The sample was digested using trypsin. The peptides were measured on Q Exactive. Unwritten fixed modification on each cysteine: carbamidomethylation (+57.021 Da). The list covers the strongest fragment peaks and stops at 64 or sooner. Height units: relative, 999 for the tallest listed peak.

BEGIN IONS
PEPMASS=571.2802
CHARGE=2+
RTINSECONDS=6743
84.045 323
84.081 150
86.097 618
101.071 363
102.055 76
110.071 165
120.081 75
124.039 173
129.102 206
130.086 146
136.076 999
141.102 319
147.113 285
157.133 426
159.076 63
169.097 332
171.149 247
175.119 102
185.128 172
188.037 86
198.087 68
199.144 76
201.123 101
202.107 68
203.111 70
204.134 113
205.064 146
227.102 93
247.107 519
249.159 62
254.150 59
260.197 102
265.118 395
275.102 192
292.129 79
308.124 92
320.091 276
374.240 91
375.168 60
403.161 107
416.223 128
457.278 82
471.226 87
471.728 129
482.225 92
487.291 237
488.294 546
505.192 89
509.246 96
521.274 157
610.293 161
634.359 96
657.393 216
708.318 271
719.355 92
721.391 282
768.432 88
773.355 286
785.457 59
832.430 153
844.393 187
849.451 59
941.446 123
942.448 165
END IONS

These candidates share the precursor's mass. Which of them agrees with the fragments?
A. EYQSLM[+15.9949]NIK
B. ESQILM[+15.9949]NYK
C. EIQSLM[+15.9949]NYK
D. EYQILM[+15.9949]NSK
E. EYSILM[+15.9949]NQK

It is A, EYQSLM[+15.9949]NIK. Count of matched b and y ions: 7 for A, 1 for B, 1 for C, 3 for D and 2 for E.

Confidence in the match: 0.99
Interpreted peaks: y1 = 147.113; y2 = 260.197; y3 = 374.240; y4 = 521.274; y5 = 634.359; y6 = 721.391; y7 = 849.451; y1-H2O = 129.102; y1-NH3 = 130.086; y4-CH4SO = 457.278; y6-CH4SO = 657.393; y7-NH3 = 832.430; y7-H2O++ = 416.223; b2-H2O = 275.102; b3-H2O = 403.161; a1 = 102.055; a2 = 265.118; int. LM[+15.9949]N = 375.168; imm. E-H2O = 84.045; imm. K-NH3 = 84.081; imm. L/I = 86.097; imm. Q = 101.071; imm. Y = 136.076
Probably co-isolated: VVPAYTGNYR/2 at m/z 570.30, with y1 = 175.119; b2 = 199.144; y4 = 509.246; y5 = 610.293; y6 = 773.355; y7 = 844.393; y8 = 941.446